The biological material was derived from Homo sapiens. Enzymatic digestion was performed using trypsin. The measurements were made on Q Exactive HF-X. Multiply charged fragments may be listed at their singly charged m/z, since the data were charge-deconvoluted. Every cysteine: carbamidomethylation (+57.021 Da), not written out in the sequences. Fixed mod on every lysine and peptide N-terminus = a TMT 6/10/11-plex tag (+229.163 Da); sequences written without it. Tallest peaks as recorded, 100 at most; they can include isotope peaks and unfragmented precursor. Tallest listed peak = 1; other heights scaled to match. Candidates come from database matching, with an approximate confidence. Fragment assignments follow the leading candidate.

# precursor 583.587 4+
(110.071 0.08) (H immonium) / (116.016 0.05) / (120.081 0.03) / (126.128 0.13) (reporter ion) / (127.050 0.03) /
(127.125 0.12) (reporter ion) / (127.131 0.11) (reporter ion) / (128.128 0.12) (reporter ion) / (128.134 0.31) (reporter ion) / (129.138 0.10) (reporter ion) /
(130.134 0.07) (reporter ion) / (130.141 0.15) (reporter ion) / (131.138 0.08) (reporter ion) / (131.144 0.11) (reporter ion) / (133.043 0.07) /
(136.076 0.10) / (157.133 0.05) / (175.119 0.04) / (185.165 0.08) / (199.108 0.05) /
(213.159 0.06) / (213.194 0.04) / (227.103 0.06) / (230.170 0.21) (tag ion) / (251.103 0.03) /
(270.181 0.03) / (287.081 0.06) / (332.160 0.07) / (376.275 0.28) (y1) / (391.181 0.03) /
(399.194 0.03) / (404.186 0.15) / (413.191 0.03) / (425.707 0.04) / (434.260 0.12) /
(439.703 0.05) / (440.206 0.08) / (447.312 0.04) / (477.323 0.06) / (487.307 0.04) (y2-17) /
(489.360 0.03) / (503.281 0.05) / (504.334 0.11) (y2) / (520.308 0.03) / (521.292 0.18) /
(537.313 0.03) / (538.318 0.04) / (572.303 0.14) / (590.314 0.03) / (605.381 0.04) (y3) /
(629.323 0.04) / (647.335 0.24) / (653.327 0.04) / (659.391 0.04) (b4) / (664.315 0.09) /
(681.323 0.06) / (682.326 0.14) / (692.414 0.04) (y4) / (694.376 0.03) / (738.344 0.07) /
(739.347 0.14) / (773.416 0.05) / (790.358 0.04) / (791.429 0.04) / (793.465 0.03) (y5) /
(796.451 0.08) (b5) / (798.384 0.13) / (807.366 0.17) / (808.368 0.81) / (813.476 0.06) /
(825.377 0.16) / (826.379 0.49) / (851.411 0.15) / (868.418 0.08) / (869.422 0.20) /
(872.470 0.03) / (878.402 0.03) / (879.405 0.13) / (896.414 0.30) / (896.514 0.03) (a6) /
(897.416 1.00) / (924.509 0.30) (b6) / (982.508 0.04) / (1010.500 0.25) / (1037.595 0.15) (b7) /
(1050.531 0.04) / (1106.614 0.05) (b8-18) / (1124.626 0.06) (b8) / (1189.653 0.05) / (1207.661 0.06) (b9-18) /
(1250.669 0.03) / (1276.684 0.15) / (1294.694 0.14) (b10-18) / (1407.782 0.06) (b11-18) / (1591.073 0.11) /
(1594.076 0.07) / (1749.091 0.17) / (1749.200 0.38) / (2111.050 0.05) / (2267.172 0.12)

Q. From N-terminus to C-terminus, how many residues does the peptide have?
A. Number of residues: 17.

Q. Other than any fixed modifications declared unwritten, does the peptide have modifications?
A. No, there is none to report.

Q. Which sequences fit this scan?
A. TISQHQISTSIITSTQK [very strong]

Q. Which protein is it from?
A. NADH-ubiquinone oxidoreductase chain 5 (MT-ND5, P03915), residues 565 to 581.

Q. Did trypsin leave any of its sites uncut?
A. There are none.

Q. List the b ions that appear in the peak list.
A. b4, b5, b6, b7 and b8.